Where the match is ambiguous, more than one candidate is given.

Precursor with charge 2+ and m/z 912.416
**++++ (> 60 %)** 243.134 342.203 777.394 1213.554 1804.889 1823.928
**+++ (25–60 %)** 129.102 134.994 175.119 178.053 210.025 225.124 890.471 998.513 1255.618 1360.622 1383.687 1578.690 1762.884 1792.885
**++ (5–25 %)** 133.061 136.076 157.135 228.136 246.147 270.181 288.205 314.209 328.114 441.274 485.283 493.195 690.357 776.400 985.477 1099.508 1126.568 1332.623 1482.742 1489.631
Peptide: DTEFIEHLNNFM[+15.9949]AIN
Estimated confidence: 99%
Other candidates: none
Elemental formula: C80H118N20O27S
Theoretical neutral mass: 1822.8196 Da
Matched intensity: 23%
Backbone bonds with an ion: 6 of 14
Order taken from the database: D1-F4, I5-N9, M12-A13
Annotation: 133.061 [y1]; 246.147 [y2]; 493.195 [b4]; 1099.508 [b9]; 1213.554 [b10]; 1360.622 [b11]; 1578.690 [b13]; 228.136 [y2-18]; 328.114 [b3-18]; 1332.623 [a11]

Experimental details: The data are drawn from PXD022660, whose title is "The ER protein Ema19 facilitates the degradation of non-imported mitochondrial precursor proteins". The study covers Chlamydomonas reinhardtii and Saccharomyces cerevisiae. Recorded for this sample: material: cell lysate; medium: full medium with 2% glucose; extract: GFP-Trap co-immunoprecipitation, on-bead tryptic digest. The digest was prepared with trypsin. These spectra were measured on Q Exactive HF. These are deconvoluted peaks, so an ion of higher charge, the precursor included, can appear at its 1+ m/z.